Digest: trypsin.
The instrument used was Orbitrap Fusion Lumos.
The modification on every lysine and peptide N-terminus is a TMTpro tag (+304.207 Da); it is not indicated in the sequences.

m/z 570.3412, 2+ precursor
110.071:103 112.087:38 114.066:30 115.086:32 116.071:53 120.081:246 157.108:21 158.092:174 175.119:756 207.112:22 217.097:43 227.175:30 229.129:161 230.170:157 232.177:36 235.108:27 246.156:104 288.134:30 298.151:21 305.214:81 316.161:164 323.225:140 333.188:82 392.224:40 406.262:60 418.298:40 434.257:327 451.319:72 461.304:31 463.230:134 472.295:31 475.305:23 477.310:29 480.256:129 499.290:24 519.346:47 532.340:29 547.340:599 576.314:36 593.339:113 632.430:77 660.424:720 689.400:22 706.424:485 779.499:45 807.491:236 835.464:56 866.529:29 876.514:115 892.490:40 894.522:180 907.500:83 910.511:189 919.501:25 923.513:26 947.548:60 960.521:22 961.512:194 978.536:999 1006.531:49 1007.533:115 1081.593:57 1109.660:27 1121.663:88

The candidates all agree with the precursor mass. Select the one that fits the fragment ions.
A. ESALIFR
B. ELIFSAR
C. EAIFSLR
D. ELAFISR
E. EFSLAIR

Answer: B, ELIFSAR. Matching b and y ions: 3 for A, 11 for B, 3 for C, 5 for D and 3 for E.

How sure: confident, 99%
Ions assigned:
175.119,y1
660.424,b3
547.340,b2
706.424,y6
434.257,b1
120.081,immonium F
807.491,b4
894.522,b5
158.092,y1-NH3
316.161,y3-NH3
229.129,y2-NH3
463.230,y4-NH3
480.256,y4
876.514,b5-H2O
593.339,y5
246.156,y2
333.188,y3
305.214,tag ion
632.430,a3
947.548,b6-H2O
406.262,a1
519.346,a2
779.499,a4
217.097,int FS-H2O
112.087,immonium R-NH3
576.314,y5-NH3
227.175,int LI
866.529,a5
235.108,int FS
207.112,int FS-CO
689.400,y6-NH3
157.108,y1-H2O